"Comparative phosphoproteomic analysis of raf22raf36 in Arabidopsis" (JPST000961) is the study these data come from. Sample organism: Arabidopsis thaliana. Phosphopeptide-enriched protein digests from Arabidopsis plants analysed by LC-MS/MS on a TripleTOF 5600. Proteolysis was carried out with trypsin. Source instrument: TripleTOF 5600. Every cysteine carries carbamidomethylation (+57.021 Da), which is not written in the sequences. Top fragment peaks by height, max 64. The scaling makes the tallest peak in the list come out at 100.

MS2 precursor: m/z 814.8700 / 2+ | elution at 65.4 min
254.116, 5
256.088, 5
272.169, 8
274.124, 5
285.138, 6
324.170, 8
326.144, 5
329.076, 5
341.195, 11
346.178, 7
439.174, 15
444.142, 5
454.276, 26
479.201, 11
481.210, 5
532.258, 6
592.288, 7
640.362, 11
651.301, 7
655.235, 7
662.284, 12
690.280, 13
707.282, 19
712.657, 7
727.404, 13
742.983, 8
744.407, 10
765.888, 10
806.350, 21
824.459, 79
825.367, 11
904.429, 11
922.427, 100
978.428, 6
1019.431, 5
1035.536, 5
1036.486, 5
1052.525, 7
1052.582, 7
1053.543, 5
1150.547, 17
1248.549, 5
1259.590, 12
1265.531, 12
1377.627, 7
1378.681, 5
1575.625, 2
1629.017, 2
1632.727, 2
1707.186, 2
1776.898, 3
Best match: YSLDNNPSSVLS[+79.9663]PR (0.99)
Modified residues: phosphorylation on S12 | Elemental formula: C66H106N19O27P | Calculated mass: 1627.7243 Da | Precursor error: +0.7 ppm | Explained intensity: 64% | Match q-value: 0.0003 | Neutral mass: 1627.725 Da
Fragment annotation:
mz,ion
272.17,y2
439.17,y3
922.43,y8
1036.49,y9
1150.55,y10
1265.53,y11
978.43,b9
341.20,y3-H3PO4
454.28,y4-H3PO4
727.40,y7-H3PO4
824.46,y8-H3PO4
904.43,y8-H2O
1248.55,y11-NH3
346.18,b3-H2O
690.28,b6-NH3
1259.59,b12-H3PO4
765.89,prec-H3PO4²⁺
806.35,prec-NH3²⁺
326.14,internal-NNP